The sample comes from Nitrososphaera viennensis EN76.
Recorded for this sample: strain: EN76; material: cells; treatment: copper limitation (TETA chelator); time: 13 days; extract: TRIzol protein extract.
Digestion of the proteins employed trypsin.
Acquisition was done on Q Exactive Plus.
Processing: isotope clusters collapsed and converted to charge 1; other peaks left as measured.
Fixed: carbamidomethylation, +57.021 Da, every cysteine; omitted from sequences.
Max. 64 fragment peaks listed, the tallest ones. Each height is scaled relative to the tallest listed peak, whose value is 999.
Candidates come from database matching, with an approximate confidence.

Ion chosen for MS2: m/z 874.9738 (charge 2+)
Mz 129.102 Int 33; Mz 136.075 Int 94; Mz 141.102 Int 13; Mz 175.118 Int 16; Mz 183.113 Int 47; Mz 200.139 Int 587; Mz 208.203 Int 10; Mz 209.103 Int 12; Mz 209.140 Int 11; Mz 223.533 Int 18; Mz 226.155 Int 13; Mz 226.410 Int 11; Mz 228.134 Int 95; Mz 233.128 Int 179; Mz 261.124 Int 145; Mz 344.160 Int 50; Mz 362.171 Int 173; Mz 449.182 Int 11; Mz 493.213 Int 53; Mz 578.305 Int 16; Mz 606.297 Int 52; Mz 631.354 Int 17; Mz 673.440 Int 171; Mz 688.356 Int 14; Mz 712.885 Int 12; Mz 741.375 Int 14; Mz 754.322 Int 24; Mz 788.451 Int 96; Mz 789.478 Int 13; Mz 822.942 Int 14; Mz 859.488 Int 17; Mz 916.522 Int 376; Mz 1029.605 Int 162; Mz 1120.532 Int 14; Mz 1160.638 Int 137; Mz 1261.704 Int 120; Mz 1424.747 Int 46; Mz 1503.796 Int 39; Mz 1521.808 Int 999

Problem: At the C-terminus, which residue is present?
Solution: That is lysine (K).

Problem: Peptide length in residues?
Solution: 16 residues long.

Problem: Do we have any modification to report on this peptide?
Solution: Yes, as follows: deamidation on N10.

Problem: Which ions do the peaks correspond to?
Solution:
| m/z | ion |
|---|---|
| 673.44 | y6 |
| 788.45 | y7 |
| 859.49 | y8 |
| 916.52 | y9 |
| 1029.61 | y10 |
| 1160.64 | y11 |
| 1261.70 | y12 |
| 631.35 | y12 2+ |
| 1424.75 | y13 |
| 712.89 | y13 2+ |
| 1521.81 | y14 |
| 228.13 | b2 |
| 129.10 | y1-H2O |
| 1503.80 | y14-H2O |
| 200.14 | a2 |
| 233.13 | internal PY-CO |
| 261.12 | internal PY |
| 344.16 | internal PYT-H2O |
| 362.17 | internal PYT |
| 493.21 | internal PYTM |
| 606.30 | internal PYTML |
| 136.08 | immonium Y |

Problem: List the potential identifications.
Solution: NIPYTMLGAN(deam)GSILRK 98%